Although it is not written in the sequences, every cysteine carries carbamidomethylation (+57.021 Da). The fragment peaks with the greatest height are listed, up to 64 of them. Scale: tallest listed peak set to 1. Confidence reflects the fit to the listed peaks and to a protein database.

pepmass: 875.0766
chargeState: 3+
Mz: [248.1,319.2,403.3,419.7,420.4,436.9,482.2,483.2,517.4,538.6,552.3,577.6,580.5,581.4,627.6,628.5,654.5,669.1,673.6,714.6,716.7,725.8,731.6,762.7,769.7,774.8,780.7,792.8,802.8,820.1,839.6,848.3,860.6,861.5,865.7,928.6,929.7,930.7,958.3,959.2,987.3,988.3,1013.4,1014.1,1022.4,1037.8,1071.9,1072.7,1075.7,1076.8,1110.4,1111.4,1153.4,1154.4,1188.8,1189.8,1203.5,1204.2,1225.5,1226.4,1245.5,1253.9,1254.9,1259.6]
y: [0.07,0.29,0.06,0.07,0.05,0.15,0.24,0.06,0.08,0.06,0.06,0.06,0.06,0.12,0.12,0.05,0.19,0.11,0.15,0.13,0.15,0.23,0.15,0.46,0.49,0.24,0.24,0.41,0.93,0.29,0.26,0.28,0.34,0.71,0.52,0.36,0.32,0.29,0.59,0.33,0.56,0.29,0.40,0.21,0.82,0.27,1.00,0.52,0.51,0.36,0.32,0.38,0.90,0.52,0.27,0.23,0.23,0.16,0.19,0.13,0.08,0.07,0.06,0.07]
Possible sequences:
1) [Carbamyl]-GFAYVQFEDVRDAEDALHNLDR	0.85
Mass error: -0.7 ppm
Intensity explained: 36%
Residues whose order the peaks leave open: G1-F2, F7-E8, V10-D12, A13-D15, A16-L17, L20-D21
Peak annotations: b2 (248.1), b3 (319.2), y3 (403.3), y7(2+) (419.7), b4 (482.2), b4 iso1 (483.2), y4 (517.4), y10(2+) (577.6), b5 (581.4), y5 (654.5), y13(2+) (762.7), y20(3+) (792.8), y14(2+) (820.1), y16(2+) (958.3), y17(2+) (1022.4), y18(2+) (1071.9), b19(2+) (1111.4), y10 or y19(2+) (1153.4), y20(2+) (1188.8), b21(2+) (1225.5)

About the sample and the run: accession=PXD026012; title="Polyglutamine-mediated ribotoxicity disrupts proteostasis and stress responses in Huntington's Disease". Species listed for the study: Homo sapiens and Mus musculus. The proteins had been digested by trypsin. Fragment tolerance: 0.5 m/z.